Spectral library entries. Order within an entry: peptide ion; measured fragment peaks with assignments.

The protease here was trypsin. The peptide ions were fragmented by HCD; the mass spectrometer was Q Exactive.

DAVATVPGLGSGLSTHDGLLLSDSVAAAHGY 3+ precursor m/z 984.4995
> m_z=136.075; i=6; annotation=Y immonium
> m_z=147.112; i=3
> m_z=159.092; i=2
> m_z=166.086; i=8
> m_z=171.111; i=5; annotation=int(AV)
> m_z=185.165; i=3
> m_z=187.071; i=17; annotation=b2
> m_z=195.087; i=2; annotation=int(HG)
> m_z=201.087; i=3
> m_z=209.104; i=3; annotation=int(AH)
> m_z=228.097; i=3
> m_z=228.134; i=3; annotation=int(GLG)
> m_z=241.118; i=6
> m_z=249.124; i=8
> m_z=254.149; i=13; annotation=int(VPG)
> m_z=258.145; i=4; annotation=a3
> m_z=267.134; i=12
> m_z=272.160; i=3; annotation=int(VAT)
> m_z=286.140; i=36; annotation=b3
> m_z=298.141; i=2
> m_z=318.146; i=2
> m_z=325.187; i=4; annotation=int(PGLG)
> m_z=329.184; i=2; annotation=a4
> m_z=332.129; i=3
> m_z=341.145; i=7
> m_z=341.182; i=3
> m_z=351.171; i=2
> m_z=357.176; i=14; annotation=b4
> m_z=359.154; i=3
> m_z=369.177; i=20
> m_z=375.166; i=2
> m_z=376.162; i=29; annotation=y3
> m_z=387.190; i=3
> m_z=389.182; i=12
> m_z=411.225; i=3
> m_z=412.163; i=3
> m_z=412.215; i=6
> m_z=430.230; i=2; annotation=a5
> m_z=440.213; i=59; annotation=b5-H2O
> m_z=447.200; i=10; annotation=y4
> m_z=458.223; i=12; annotation=b5
> m_z=460.187; i=7
> m_z=468.247; i=18
> m_z=488.250; i=3
> m_z=494.260; i=7
> m_z=511.287; i=6
> m_z=518.235; i=11; annotation=y5
> m_z=524.271; i=3
> m_z=525.264; i=3
> m_z=533.309; i=2
> m_z=539.282; i=39; annotation=b6-H2O
> m_z=554.331; i=3
> m_z=557.287; i=3; annotation=b6
> m_z=573.273; i=3
> m_z=589.272; i=15; annotation=y6
> m_z=674.313; i=7
> m_z=775.374; i=14; annotation=y8
> m_z=890.408; i=4; annotation=y9
> m_z=907.459; i=8
> m_z=931.419; i=6
> m_z=966.466; i=3
> m_z=977.433; i=16; annotation=y10
> m_z=1010.519; i=3
> m_z=1022.495; i=16
> m_z=1064.515; i=7; annotation=y22²⁺
> m_z=1065.034; i=12
> m_z=1065.515; i=13
> m_z=1079.045; i=4
> m_z=1079.542; i=13
> m_z=1090.521; i=10; annotation=y11
> m_z=1091.510; i=4
> m_z=1107.565; i=7
> m_z=1121.051; i=4; annotation=y23²⁺
> m_z=1121.567; i=6
> m_z=1149.563; i=3; annotation=y24²⁺
> m_z=1165.550; i=4
> m_z=1189.094; i=11; annotation=y25-H2O²⁺
> m_z=1192.596; i=8
> m_z=1198.102; i=100; annotation=y25²⁺
> m_z=1203.597; i=10; annotation=y12
> m_z=1247.632; i=8; annotation=y26²⁺
> m_z=1298.158; i=4; annotation=y27²⁺
> m_z=1299.157; i=6
> m_z=1305.665; i=9
> m_z=1306.696; i=4
> m_z=1333.664; i=4; annotation=y28²⁺
> m_z=1334.175; i=8; annotation=y28²⁺ iso1
> m_z=1373.702; i=12; annotation=y14
> m_z=1397.609; i=3
> m_z=1418.769; i=8
> m_z=1454.689; i=4
> m_z=1488.738; i=10; annotation=y15
> m_z=1620.813; i=6
> m_z=1621.821; i=7
> m_z=1806.925; i=3
> m_z=1807.945; i=7
> m_z=1814.837; i=4
> m_z=1878.928; i=7
> m_z=1949.002; i=3
> m_z=2020.024; i=9
Confidence in the match: firm